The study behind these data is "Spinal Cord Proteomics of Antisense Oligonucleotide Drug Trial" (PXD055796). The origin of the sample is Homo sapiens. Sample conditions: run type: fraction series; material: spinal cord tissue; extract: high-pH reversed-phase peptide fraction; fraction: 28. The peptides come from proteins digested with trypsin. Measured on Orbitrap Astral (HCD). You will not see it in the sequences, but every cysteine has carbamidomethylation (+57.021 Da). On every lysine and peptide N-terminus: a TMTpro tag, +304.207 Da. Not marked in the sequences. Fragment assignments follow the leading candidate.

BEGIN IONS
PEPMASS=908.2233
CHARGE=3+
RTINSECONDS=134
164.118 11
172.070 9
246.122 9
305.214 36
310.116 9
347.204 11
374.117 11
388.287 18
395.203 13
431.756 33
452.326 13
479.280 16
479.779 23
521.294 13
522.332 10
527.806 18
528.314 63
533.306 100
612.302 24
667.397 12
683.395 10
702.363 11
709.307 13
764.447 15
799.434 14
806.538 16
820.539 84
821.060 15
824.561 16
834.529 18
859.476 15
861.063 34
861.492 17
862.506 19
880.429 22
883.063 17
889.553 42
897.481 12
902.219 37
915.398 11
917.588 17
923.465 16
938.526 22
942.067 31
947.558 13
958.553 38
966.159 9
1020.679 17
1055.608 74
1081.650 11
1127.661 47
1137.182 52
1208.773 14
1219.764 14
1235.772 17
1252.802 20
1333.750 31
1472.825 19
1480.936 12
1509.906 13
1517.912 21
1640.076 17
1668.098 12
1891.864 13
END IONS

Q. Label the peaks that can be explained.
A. 1055.608 -> y7, 528.314 -> y7++, 1127.661 -> b13-H2O++, 958.553 -> y6, 902.219 -> parent-H2O+++, 305.214 -> tag ion, 479.779 -> y6++, 834.529 -> b7++, 1020.679 -> b4, 883.063 -> b8++, 861.492 -> y5, 1235.772 -> b6, 824.561 -> b2, 806.538 -> b2-H2O, 764.447 -> y4, 667.397 -> y3

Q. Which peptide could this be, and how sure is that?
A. SKPVSQKPPPPSEK (very high)

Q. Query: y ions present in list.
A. y3, y4, y5, y6 and y7.

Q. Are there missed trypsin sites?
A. It has none.

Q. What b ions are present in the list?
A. b2, b4, b6, b7 and b8.